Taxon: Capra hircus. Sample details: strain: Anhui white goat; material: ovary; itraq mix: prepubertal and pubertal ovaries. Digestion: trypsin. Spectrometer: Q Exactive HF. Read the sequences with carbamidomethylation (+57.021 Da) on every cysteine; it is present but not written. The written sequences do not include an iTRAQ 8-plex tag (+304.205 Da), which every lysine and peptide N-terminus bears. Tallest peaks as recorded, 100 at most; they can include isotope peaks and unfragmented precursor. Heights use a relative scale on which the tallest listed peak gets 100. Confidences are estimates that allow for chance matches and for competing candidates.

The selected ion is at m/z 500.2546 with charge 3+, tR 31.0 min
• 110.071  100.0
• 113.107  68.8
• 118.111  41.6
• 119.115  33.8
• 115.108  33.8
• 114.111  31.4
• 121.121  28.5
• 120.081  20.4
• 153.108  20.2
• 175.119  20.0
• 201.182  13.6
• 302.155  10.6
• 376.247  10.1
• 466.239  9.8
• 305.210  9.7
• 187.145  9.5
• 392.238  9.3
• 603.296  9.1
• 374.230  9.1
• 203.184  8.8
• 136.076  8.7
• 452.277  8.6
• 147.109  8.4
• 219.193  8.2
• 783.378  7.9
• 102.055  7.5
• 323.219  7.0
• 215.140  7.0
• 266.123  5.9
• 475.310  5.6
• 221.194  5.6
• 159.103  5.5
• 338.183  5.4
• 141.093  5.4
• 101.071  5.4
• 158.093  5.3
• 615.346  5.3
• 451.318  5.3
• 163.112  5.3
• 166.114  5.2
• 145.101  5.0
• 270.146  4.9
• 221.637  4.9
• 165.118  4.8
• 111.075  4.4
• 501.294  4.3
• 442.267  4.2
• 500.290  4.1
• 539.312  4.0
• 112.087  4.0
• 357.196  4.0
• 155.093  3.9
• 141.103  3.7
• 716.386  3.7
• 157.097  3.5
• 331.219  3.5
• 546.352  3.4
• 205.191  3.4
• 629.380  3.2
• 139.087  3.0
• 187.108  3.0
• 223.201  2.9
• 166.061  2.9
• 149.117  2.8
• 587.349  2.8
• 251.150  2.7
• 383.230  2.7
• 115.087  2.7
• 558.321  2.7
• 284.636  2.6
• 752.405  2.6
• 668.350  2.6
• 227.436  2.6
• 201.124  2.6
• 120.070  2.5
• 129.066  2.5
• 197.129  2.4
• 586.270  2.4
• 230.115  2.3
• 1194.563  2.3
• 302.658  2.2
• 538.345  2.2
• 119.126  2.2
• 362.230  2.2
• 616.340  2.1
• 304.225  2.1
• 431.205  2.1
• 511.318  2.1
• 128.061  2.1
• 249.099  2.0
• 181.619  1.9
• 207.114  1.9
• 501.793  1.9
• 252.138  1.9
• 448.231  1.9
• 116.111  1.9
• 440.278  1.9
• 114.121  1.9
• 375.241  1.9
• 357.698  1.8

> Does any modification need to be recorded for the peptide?
No reportable modification.

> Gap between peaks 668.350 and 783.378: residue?
The interval measures 115.028 and matches aspartate (D), residue mass 115.027.

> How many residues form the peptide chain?
It contains 9 residues.

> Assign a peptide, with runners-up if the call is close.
{"SFEDIHQYR": 0.99}

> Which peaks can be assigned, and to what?
imm. H at 110.071, reporter at 113.107, reporter at 118.111, reporter at 119.115, reporter at 115.108, reporter at 114.111, reporter at 121.121, y1 at 175.119, y4++ at 302.155, y3 at 466.239, intact tag at 305.210, b1 at 392.238, y4 at 603.296, imm. Y at 136.076, b4 at 783.378, imm. E at 102.055, y2 at 338.183, imm. Q at 101.071, y1-NH3 at 158.093, imm. H M+1 at 111.075, b2 at 539.312, imm. R-NH3 at 112.087, y5 at 716.386, b3 at 668.350, y4-NH3 at 586.270, y4++ M+1 at 302.658, a2 at 511.318, y3-H2O at 448.231, reporter at 116.111, reporter at 114.121

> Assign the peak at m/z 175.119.
The peak at m/z 175.119 comes from y1, that is, the last residue (R), charge 1+.

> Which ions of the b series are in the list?
b1, b2, b3 and b4.

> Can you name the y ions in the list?
y1, y2, y3, y4 and y5.

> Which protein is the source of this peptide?
small monomeric GTPase (HRAS, A0A8C2S2H4), residues 89 to 97.